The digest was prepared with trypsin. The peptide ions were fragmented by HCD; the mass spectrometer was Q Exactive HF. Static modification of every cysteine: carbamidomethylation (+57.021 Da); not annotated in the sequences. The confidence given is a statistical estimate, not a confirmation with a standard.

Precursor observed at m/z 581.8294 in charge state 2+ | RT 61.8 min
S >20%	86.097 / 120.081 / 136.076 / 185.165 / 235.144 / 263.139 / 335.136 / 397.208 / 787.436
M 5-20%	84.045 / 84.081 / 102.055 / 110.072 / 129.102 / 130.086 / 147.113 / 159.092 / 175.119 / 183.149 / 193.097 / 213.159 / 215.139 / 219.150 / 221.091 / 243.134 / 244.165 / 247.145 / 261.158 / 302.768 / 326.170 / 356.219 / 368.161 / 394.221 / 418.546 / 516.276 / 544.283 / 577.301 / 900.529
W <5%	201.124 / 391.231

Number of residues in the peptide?
10 amino acid residues.

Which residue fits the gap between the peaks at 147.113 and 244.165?
The residue matching the gap of 97.052 is proline (P), residue mass 97.053.

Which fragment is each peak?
{"immonium K-NH3": 84.081, "immonium L/I": 86.097, "immonium F": 120.081, "y1-H2O": 129.102, "y1-NH3": 130.086, "immonium Y": 136.076, "y1": 147.113, "int. VI-CO": 185.165, "int. VI": 213.159, "a2": 235.144, "y2": 244.165, "b2": 263.139, "int. PID": 326.170, "y3": 391.231, "y7^2": 394.221, "int. PIDA": 397.208, "y5": 577.301, "y7": 787.436, "y8": 900.529}

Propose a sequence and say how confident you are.
YVIPIDAFPK
How sure: 0.99

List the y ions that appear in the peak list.
y1, y2, y3, y5, y7 and y8.

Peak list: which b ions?
b2.